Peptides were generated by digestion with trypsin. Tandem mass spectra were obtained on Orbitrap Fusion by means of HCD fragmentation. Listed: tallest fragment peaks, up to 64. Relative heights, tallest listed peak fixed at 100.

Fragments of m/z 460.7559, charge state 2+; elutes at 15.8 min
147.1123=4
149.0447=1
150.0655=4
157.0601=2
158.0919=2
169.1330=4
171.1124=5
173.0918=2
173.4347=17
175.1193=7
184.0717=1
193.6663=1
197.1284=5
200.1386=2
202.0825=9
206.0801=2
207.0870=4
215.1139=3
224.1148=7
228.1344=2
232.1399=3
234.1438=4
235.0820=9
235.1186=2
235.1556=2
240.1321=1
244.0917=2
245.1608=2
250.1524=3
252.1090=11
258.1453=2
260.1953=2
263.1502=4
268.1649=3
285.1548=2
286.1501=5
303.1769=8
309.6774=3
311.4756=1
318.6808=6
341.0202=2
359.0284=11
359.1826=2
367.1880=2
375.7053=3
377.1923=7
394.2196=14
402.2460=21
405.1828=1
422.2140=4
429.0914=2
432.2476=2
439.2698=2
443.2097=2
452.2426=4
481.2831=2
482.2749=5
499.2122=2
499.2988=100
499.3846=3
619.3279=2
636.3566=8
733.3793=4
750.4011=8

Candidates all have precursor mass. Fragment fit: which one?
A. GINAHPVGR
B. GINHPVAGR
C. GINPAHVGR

B

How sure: 99%
Matched peaks: 175.1193 y1 +R, 232.1399 y2 +G, 303.1769 y3 +A, 402.2460 y4 +V, 499.2988 y5 +P, 250.1524 y5++, 636.3566 y6 +H, 318.6808 y6++, 750.4011 y7 +N, 375.7053 y7++, 432.2476 y8++ +I, 171.1124 b2 +GI, 285.1548 b3 +N, 422.2140 b4 +H, 158.0919 y1-NH3, 215.1139 y2-NH3, 286.1501 y3-NH3, 482.2749 y5-NH3, 619.3279 y6-NH3, 733.3793 y7-NH3, 367.1880 y7-NH3++, 405.1828 b4-NH3, 394.2196 a4, 452.2426 precursor-NH3++, 169.1330 int PV-CO, 197.1284 int PV, 200.1386 int IN-CO, 224.1148 int NH-CO, 228.1344 int IN, 235.1186 int HP, 252.1090 int NH, 268.1649 int PVA